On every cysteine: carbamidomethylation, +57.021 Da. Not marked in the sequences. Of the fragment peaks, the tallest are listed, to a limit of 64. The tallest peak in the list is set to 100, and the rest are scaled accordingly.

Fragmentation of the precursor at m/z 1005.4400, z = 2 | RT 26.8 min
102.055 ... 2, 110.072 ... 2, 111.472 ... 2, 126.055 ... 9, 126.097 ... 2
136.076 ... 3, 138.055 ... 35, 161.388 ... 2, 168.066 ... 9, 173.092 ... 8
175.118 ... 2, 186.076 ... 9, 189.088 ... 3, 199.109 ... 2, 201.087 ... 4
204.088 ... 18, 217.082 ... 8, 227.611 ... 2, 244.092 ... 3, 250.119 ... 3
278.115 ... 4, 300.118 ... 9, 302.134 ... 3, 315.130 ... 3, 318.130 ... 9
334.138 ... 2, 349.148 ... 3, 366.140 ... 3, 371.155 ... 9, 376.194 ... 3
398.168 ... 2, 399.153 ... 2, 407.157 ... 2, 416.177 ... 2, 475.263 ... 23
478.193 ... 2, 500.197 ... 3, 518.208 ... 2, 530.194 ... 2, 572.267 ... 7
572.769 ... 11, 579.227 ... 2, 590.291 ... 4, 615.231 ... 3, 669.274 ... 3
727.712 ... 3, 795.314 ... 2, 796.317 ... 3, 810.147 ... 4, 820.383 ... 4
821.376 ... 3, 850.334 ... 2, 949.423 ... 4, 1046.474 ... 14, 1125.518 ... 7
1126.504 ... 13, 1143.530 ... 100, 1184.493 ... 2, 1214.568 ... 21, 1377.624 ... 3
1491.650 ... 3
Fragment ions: 1143.530 y10+ | 475.263 y4+ | 1214.568 y11+ | 1046.474 y9+ | 1126.504 y10-NH3+ | 572.769 y10++ isotope | 300.118 b3-H2O+ | 371.155 b4-H2O+ | 318.130 b3+ | 217.082 b2+ | 173.092 TA internal | 572.267 y10++ | 1125.518 y10-H2O+ | 590.291 y5+ | 820.383 y7+ | 201.087 AE internal | 949.423 y8+ | 278.115 NY internal | 376.194 y3+ | 500.197 b5-H2O+ | 669.274 PPETED internal | 349.148 NYA internal | 1377.624 y12+ | 189.088 a2+ | 250.119 NY-CO internal | 796.317 b7+ isotope | 302.134 ETA internal | 244.092 EN internal | 315.130 AEN internal | 136.076 Y immonium | 615.231 b6-NH3+ | 795.314 b7+ | 102.055 E immonium | 478.193 AENY internal | 518.208 b5+ | 407.157 ENY internal | 416.177 TAEN internal | 175.118 y1+
Proposed peptide: SETAENYAPPETEDVSNR at M+1 (0.90)
Modifications: none | Chemical formula: C82H125N23O36 | Protein match: Sperm acrosome membrane-associated protein 1 (SPACA1, Q9HBV2) | Species: Homo sapiens | Neutral mass: 2008.865 Da (M+1 peak) | Order not shown by the fragments: S1-E2, A4-E5, T12-E13, S16-N17

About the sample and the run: The sample material stems from Homo sapiens. Sample details: material: ejaculated spermatozoa. Method used for fragmentation: HCD.